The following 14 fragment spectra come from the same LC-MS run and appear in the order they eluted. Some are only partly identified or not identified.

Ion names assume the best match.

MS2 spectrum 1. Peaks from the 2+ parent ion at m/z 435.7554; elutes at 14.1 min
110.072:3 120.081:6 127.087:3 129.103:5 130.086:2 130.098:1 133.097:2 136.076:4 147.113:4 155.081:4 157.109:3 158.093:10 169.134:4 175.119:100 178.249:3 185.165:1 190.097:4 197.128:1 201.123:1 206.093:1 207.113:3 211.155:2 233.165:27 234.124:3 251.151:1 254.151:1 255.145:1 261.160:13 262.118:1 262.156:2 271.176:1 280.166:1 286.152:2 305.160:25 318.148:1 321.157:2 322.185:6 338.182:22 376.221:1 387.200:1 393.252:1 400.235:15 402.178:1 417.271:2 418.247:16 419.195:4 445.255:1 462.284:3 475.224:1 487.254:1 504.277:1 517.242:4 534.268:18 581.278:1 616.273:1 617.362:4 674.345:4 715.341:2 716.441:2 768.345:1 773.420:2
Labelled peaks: a2 = 127.087 | y1-H2O = 129.103 | y1-NH3 = 130.086 | y1 = 147.113 | b2 = 155.081 | b3 = 254.151 | y4 = 376.221 | y5-NH3 = 487.254 | y5 = 504.277 | y6 = 617.362 | y7 = 716.441
Sequences that fit:
  GPVIQAASK - 85%
Calculated mass: 869.4971 Da
Measured neutral mass: 869.496 Da

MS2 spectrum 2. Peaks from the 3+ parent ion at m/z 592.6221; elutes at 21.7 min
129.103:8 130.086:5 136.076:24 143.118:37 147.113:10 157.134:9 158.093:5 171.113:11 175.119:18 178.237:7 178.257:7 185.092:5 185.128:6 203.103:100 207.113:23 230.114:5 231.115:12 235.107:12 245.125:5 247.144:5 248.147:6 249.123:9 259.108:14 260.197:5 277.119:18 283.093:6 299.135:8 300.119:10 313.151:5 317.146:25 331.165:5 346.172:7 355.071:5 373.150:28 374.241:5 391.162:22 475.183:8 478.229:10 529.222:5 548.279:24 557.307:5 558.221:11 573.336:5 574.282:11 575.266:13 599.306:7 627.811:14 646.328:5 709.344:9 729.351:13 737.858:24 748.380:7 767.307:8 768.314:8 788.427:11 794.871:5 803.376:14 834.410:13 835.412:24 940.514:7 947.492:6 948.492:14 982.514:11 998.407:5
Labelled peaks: y1-H2O = 129.103 | y1-NH3 = 130.086 | imm. Y = 136.076 | a2 = 143.118 | y1 = 147.113 | b2 = 171.113 | y2 = 260.197 | y3 = 374.241 | y5 = 573.336 | y11²⁺ = 599.306 | y12²⁺ = 627.811 | y13²⁺ = 709.344 | y14-NH3²⁺ = 729.351 | y14²⁺ = 737.858 | y7 = 788.427 | y15-NH3²⁺ = 794.871 | y15²⁺ = 803.376 | y9 = 982.514
Sequences that fit:
  AVMGYGSQGHSQAQNLK - 99%
Calculated mass: 1774.8421 Da
Measured neutral mass: 1774.844 Da

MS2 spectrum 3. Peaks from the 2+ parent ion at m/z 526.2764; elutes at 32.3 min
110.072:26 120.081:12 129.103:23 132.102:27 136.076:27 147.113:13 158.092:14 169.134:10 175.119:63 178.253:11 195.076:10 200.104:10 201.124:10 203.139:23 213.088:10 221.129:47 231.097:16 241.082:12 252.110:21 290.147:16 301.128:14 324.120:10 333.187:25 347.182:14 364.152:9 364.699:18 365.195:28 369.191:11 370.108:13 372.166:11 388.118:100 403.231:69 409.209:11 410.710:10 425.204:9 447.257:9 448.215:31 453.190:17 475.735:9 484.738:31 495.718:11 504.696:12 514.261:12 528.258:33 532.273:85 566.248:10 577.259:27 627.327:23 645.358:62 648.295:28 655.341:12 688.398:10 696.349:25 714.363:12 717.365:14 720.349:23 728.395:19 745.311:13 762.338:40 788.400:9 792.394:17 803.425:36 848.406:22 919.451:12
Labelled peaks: imm. F = 120.081 | y1-H2O = 129.103 | y1 = 147.113 | y2-NH3 = 201.124 | a2 = 221.129 | b3 = 364.152 | y4 = 447.257 | y6 = 688.398 | y7 = 803.425
Sequences that fit:
  TFDLQTQAK - 65%
Measured neutral mass: 1050.538 Da

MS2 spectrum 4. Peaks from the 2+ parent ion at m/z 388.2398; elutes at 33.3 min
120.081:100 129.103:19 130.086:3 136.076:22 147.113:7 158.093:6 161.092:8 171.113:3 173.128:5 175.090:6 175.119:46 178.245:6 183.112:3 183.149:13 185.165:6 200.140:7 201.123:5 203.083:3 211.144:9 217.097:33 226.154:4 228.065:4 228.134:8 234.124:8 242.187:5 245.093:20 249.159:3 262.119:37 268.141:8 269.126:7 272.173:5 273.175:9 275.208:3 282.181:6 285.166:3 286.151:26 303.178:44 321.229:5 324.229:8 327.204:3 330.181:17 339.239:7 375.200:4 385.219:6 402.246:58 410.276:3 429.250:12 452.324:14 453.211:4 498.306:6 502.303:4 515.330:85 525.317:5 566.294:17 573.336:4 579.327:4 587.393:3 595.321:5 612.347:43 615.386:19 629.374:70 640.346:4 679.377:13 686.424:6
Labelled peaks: none
Sequences that fit: no peptide assigned
Measured neutral mass: 774.465 Da

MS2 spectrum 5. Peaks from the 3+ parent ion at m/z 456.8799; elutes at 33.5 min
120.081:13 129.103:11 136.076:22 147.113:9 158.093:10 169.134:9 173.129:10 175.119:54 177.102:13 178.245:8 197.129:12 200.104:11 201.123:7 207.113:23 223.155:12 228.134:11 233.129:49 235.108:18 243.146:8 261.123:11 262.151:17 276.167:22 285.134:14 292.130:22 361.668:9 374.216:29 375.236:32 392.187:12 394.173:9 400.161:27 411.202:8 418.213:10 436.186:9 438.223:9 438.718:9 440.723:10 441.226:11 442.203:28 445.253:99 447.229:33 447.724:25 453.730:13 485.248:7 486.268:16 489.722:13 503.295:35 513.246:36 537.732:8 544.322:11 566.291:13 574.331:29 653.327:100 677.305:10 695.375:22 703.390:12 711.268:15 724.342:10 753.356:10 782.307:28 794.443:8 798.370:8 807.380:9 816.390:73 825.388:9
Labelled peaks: none
Sequences that fit: no confident match
Measured neutral mass: 1367.618 Da

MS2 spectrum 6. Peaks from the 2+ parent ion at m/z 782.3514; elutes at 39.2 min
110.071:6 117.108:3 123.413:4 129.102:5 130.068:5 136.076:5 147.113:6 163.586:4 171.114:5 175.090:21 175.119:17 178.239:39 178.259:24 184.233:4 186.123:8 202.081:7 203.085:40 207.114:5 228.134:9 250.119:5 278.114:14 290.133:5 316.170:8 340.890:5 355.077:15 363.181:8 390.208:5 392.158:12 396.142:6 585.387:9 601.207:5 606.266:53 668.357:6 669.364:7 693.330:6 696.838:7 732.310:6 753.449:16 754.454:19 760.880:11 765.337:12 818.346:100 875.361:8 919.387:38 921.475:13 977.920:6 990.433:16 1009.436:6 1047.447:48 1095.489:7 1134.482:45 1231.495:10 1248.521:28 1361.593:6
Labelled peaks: a2 = 175.090 | y1 = 175.119 | internal-NS = 202.081 | b2 = 203.085 | internal-LN = 228.134 | b3 = 316.170 | y3 = 363.181 | y6 = 606.266 | y8 = 818.346 | y9 = 919.387 | y10 = 990.433 | y11 = 1047.447 | y12 = 1134.482 | y13-NH3 = 1231.495 | y13 = 1248.521 | y14 = 1361.593
Sequences that fit:
  MALNSGATPDGGEMGR - 99%
Calculated mass: 1562.6817 Da
Measured neutral mass: 1562.688 Da

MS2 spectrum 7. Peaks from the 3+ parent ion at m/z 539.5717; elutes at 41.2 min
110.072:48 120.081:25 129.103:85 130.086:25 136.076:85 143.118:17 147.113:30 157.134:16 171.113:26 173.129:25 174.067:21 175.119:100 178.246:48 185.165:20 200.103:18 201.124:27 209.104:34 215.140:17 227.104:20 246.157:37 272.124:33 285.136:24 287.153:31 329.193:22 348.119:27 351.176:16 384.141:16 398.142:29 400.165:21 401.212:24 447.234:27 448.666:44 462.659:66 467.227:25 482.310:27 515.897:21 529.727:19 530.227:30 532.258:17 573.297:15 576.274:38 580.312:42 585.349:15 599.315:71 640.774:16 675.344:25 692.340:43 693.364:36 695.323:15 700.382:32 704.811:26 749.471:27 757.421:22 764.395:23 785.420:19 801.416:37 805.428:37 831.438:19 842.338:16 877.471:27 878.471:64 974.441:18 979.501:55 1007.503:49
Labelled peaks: imm. H = 110.072 | imm. Y = 136.076 | y1 = 175.119 | b2 = 209.104 | b7²⁺ = 398.142 | b8²⁺ = 462.659 | y3 = 467.227 | y12³⁺ = 515.897 | y4 = 580.312 | y10²⁺ = 640.774 | y11²⁺ = 704.811
Sequences that fit:
  AHQAYGEEIIYER with a calcium ion in place of two protons (+37.947 Da) (unlocalised) - 90%
Measured neutral mass: 1615.693 Da

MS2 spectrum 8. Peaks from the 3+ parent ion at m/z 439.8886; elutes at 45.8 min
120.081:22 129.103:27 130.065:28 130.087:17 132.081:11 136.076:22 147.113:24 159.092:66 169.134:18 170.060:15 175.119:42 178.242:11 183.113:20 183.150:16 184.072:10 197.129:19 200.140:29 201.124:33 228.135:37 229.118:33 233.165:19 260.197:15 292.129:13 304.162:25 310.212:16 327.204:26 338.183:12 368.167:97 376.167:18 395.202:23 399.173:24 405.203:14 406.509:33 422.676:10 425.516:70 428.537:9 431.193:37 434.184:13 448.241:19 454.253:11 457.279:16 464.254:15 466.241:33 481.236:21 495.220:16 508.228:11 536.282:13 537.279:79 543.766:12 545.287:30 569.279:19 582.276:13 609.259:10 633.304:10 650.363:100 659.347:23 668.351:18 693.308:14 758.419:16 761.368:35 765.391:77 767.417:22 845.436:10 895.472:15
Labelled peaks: none
Sequences that fit: no reliable match
Measured neutral mass: 1316.644 Da

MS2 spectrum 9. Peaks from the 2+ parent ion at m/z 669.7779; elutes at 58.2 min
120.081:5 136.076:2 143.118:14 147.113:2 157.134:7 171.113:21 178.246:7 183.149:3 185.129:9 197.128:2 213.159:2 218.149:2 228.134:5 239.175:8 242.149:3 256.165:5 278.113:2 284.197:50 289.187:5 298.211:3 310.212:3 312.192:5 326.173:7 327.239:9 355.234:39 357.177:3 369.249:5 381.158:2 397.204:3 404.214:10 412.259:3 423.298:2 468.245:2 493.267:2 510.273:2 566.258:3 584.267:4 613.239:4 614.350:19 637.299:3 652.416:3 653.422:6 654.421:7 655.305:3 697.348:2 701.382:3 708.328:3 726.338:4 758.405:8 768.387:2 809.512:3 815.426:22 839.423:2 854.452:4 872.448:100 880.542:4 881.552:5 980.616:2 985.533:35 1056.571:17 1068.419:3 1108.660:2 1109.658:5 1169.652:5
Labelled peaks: imm. F = 120.081 | b4 = 381.158 | b6 = 613.239 | b11-H2O = 1068.419
Sequences that fit:
  DHAGMTPSGMTFS - 35%
Measured neutral mass: 1337.541 Da

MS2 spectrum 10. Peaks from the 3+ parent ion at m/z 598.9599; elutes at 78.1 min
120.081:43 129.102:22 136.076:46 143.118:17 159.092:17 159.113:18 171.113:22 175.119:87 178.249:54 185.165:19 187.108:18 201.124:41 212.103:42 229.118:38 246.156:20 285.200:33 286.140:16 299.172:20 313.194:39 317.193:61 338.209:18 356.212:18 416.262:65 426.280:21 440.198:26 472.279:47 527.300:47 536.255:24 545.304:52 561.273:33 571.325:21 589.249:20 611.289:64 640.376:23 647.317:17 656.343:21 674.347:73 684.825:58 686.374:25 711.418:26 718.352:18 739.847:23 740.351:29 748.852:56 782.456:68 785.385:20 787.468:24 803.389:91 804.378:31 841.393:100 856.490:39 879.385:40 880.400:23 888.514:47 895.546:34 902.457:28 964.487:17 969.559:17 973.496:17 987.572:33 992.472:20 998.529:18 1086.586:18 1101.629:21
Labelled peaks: imm. F = 120.081 | a2 = 143.118 | b2 = 171.113 | y1 = 175.119 | internal-EV-CO = 201.124 | internal-EV = 229.118 | y2 = 246.156 | b3 = 299.172 | y3 = 317.193 | y4 = 416.262 | y5 = 545.304 | y11²⁺ = 611.289 | y6 = 674.347 | y12²⁺ = 684.825 | y13-H2O²⁺ = 739.847 | y13-H2O²⁺+i = 740.351 | y13²⁺ = 748.852 | y7-H2O = 785.385 | y7 = 803.389 | y15²⁺ = 841.393 | a9 = 964.487 | y9 = 973.496 | b9 = 992.472
Sequences that fit:
  LGQQFPEGLEEEVAAR + a sodium ion in place of a proton (+21.982 Da) (site open) - 90%
Measured neutral mass: 1793.858 Da

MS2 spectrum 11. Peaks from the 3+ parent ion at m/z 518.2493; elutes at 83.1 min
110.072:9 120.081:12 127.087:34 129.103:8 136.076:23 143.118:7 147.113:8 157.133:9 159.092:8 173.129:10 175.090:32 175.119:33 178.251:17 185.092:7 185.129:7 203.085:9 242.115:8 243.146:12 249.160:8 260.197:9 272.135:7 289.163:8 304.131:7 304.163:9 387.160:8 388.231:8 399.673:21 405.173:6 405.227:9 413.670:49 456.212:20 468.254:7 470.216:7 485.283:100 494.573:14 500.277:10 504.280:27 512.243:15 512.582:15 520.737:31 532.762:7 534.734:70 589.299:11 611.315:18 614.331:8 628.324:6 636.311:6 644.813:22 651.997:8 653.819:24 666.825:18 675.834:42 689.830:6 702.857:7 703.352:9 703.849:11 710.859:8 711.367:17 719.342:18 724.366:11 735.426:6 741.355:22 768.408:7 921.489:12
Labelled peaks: a2 = 175.090 | y1 = 175.119 | b2 = 203.085 | y4²⁺ = 243.146 | y2-NH3 = 272.135 | y2 = 289.163 | a3 = 304.131 | y3 = 388.231 | y4-NH3 = 468.254 | y4 = 485.283 | y12³⁺ = 494.573 | p-H2O³⁺ = 512.243 | p-NH3³⁺ = 512.582 | y10²⁺ = 611.315 | y5 = 614.331 | y11-H2O²⁺ = 666.825 | y11²⁺ = 675.834 | y12²⁺ = 741.355
Sequences that fit:
  AMEIITELEPVNR plus a calcium ion in place of two protons (+37.947 Da), site not determined - 90%
Measured neutral mass: 1551.726 Da

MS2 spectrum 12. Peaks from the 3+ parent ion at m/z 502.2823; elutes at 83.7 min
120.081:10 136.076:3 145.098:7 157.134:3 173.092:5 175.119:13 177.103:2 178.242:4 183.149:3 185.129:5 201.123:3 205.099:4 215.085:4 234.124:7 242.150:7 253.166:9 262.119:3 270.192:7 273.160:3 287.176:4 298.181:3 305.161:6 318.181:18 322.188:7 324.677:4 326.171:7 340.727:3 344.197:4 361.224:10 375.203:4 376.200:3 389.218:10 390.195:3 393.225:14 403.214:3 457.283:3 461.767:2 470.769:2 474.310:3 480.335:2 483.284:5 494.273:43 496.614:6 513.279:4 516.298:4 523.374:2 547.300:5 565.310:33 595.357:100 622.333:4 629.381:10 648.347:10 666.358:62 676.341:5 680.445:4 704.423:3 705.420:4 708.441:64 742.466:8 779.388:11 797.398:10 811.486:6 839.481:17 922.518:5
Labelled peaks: imm. F = 120.081 | internal-TA-CO = 145.098 | internal-TA = 173.092 | y1 = 175.119 | b2-NH3 = 253.166 | b2 = 270.192 | b5²⁺ = 298.181 | y2-NH3 = 305.161 | y2 = 322.188 | y6-H2O²⁺ = 324.677 | internal-PLD = 326.171 | y3-NH3 = 376.200 | y7-H2O²⁺ = 390.195 | y3 = 393.225 | b8-H2O²⁺ = 461.767 | b8²⁺ = 470.769 | b4 = 480.335 | y4 = 494.273 | y5-H2O = 547.300 | y5 = 565.310 | b5 = 595.357 | y6-H2O = 648.347 | y6 = 666.358 | a6 = 680.445 | b6 = 708.441 | y7-H2O = 779.388 | y7 = 797.398 | a7 = 811.486 | b7 = 839.481 | b8-H2O = 922.518
Sequences that fit:
  IRPLDIMTATAFR - 99%
Calculated mass: 1503.8232 Da
Measured neutral mass: 1503.825 Da

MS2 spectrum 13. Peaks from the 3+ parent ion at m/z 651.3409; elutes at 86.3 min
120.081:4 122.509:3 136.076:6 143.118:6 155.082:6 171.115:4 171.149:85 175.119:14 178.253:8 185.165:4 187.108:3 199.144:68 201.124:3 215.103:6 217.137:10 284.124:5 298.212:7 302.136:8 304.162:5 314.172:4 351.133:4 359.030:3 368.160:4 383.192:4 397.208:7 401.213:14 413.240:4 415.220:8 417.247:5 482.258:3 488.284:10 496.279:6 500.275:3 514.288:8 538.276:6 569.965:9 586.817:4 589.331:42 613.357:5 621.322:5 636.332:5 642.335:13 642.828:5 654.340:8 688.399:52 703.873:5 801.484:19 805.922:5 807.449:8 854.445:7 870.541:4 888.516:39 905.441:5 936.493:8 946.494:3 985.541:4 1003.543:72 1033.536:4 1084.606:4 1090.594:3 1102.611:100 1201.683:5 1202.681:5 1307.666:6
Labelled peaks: imm. F = 120.081 | y1 = 175.119 | a2 = 217.137 | y2 = 304.162 | y3 = 401.213 | y4 = 538.276 | y16³⁺ = 569.965 | y12²⁺ = 654.340 | y13²⁺ = 703.873 | y15²⁺ = 805.922 | y7 = 807.449 | y16²⁺ = 854.445 | y8 = 936.493 | y12 = 1307.666
Sequences that fit:
  MIPGFVGSNIEGVLHPER - 90%
Calculated mass: 1950.9986 Da
Measured neutral mass: 1951.001 Da

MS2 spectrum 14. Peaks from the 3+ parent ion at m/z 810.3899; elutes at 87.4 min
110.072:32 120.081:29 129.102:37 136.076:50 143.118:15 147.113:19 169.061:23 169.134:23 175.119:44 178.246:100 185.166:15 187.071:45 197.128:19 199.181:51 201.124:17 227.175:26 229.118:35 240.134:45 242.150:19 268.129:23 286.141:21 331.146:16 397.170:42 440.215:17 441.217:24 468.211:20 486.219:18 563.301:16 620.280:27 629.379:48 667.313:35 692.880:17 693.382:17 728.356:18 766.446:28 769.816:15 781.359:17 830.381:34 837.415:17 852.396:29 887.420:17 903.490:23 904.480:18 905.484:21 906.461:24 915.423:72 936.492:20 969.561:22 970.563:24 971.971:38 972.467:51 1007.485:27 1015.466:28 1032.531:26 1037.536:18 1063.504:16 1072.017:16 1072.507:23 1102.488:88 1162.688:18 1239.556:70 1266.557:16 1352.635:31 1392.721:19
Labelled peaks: imm. H = 110.072 | imm. F = 120.081 | imm. Y = 136.076 | b2-H2O = 169.061 | y1 = 175.119 | b2 = 187.071 | internal-VE-CO = 201.124 | internal-VE = 229.118 | internal-AIG = 242.150 | b3-H2O = 268.129 | b3 = 286.141 | internal-GIC[+57.0215] = 331.146 | b4-H2O = 397.170 | y3 = 441.217 | b5-H2O = 468.211 | b5 = 486.219 | y10²⁺ = 620.280 | y5 = 667.313 | y6 = 781.359 | y13²⁺ = 830.381 | y7 = 852.396 | y15²⁺ = 915.423 | y16²⁺ = 971.971 | y16²⁺+i = 972.467 | y17²⁺ = 1007.485 | y8 = 1015.466 | y18-NH3²⁺ = 1063.504 | y18²⁺ = 1072.017 | y9 = 1102.488 | y10 = 1239.556 | y11 = 1352.635
Sequences that fit:
  EGVEAIGIC[+57.0215]FLHSYANPEHER with an M+1 precursor - 90%
Calculated mass: 2427.1277 Da
Measured neutral mass: 2428.148 Da (M+1 peak)

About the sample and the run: The sample analysed here came from Moorella thermoacetica ATCC 39073. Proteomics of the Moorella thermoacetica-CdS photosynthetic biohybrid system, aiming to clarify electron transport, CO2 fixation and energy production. Sample details: strain: ATCC 39073. Digestion enzyme: trypsin. The instrument in this experiment was Orbitrap Fusion Lumos; ions were fragmented by HCD.